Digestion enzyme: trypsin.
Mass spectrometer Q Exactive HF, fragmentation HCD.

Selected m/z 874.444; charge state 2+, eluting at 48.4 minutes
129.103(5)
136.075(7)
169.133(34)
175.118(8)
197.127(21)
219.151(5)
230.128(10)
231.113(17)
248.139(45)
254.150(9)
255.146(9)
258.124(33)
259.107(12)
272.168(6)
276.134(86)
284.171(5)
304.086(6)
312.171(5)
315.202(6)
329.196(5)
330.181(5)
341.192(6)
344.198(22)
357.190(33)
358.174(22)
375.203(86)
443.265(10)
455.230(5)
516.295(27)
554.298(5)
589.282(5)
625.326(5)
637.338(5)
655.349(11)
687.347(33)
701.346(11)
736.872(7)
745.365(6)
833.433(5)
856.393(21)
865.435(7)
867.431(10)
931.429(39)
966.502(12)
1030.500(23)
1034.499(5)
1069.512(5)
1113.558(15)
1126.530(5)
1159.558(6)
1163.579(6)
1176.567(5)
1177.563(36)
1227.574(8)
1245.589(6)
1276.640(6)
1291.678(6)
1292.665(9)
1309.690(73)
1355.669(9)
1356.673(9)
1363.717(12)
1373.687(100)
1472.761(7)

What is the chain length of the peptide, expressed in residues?
It contains 15 residues.

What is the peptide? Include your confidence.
{"QFVPVFVTENM[Oxidation]VGHK": "99%"}

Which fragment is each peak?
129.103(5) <y1-H2O>
136.075(7) <n/a>
169.133(34) <int. VP-CO>
175.118(8) <n/a>
197.127(21) <int. VP>
219.151(5) <n/a>
230.128(10) <n/a>
231.113(17) <n/a>
248.139(45) <a2>
254.150(9) <n/a>
255.146(9) <n/a>
258.124(33) <b2-H2O>
259.107(12) <b2-NH3>
272.168(6) <n/a>
276.134(86) <b2>
284.171(5) <y2>
304.086(6) <n/a>
312.171(5) <n/a>
315.202(6) <n/a>
329.196(5) <n/a>
330.181(5) <n/a>
341.192(6) <y3>
344.198(22) <int. FVP>
357.190(33) <b3-H2O>
358.174(22) <b3-NH3>
375.203(86) <b3>
443.265(10) <int. FVPV>
455.230(5) <b4-NH3>
516.295(27) <n/a>
554.298(5) <b5-NH3>
589.282(5) <y10++>
625.326(5) <n/a>
637.338(5) <y6-CH4SO>
655.349(11) <y12-CH4SO++>
687.347(33) <y12++>
701.346(11) <y6>
736.872(7) <y13++>
745.365(6) <n/a>
833.433(5) <n/a>
856.393(21) <n/a>
865.435(7) <parent-H2O++>
867.431(10) <y8-CH4SO>
931.429(39) <y8>
966.502(12) <y9-CH4SO>
1030.500(23) <y9>
1034.499(5) <n/a>
1069.512(5) <n/a>
1113.558(15) <n/a>
1126.530(5) <n/a>
1159.558(6) <y10-H2O>
1163.579(6) <n/a>
1176.567(5) <n/a>
1177.563(36) <y10>
1227.574(8) <n/a>
1245.589(6) <n/a>
1276.640(6) <y11>
1291.678(6) <n/a>
1292.665(9) <n/a>
1309.690(73) <y12-CH4SO>
1355.669(9) <y12-H2O>
1356.673(9) <y12-NH3>
1363.717(12) <n/a>
1373.687(100) <y12>
1472.761(7) <y13>

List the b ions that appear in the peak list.
b2 and b3.

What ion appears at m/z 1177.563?
Peak m/z 1177.563 -> y10: the last 10 residues (FVTENMVGHK), charge 1+.